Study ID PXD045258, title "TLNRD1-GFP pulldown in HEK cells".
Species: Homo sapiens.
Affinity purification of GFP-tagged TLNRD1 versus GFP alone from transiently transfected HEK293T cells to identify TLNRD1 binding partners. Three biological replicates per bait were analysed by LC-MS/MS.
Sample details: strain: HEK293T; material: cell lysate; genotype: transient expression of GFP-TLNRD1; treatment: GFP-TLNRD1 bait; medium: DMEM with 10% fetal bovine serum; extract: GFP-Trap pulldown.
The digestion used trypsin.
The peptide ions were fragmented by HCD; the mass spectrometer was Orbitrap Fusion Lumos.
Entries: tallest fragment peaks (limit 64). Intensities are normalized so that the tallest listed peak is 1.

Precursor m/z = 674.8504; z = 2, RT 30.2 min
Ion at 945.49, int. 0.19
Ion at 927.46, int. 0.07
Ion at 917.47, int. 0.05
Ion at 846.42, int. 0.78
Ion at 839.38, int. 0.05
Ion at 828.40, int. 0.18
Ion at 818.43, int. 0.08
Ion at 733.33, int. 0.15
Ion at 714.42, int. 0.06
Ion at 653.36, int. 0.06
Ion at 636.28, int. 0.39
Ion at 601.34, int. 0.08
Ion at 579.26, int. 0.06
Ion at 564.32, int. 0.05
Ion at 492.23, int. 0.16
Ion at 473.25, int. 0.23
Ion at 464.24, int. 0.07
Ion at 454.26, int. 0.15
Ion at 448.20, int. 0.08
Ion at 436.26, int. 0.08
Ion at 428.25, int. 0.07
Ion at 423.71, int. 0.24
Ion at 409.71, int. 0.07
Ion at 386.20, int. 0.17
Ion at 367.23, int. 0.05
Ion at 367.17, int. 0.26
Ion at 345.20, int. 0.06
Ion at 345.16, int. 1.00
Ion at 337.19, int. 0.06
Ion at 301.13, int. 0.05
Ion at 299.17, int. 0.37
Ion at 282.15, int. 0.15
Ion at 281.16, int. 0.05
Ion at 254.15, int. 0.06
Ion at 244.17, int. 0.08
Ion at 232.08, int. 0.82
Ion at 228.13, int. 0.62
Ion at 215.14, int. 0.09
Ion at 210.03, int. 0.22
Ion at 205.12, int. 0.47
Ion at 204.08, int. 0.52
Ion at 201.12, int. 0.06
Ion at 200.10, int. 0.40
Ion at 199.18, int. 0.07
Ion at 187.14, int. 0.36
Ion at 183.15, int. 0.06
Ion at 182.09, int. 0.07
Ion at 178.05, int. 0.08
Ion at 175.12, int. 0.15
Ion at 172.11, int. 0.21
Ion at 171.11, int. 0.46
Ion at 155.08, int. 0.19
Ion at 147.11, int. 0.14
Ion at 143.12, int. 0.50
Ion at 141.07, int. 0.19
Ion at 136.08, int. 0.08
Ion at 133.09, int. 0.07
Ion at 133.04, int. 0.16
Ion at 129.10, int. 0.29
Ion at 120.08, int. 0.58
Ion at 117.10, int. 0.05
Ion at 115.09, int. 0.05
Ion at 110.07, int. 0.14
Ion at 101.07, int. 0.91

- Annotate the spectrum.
  imm. Q at 101.07, imm. F at 120.08, a1 at 133.04, AV-CO internal at 143.12, GP internal at 155.08, AV internal at 171.11, QA-CO internal at 172.11, QA internal at 200.10, a2 at 204.08, y2 at 205.12, VQ internal at 228.13, b2 at 232.08, VQA internal at 299.17, b3 at 345.16, GPLV internal at 367.23, y4-H2O at 386.20, a4 at 464.24, b4 at 492.23, b5 at 579.26, b6 at 636.28, b7 at 733.33, a8 at 818.43, b8-H2O at 828.40, b8 at 846.42, b9 at 945.49

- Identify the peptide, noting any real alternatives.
  C[Carbamidomethyl]ALFSGPLVQAVS 0.99

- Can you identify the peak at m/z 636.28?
  m/z 636.28 is identified as b6, representing the first 6 residues (CALFSG), charge 1+.

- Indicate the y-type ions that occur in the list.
  y2.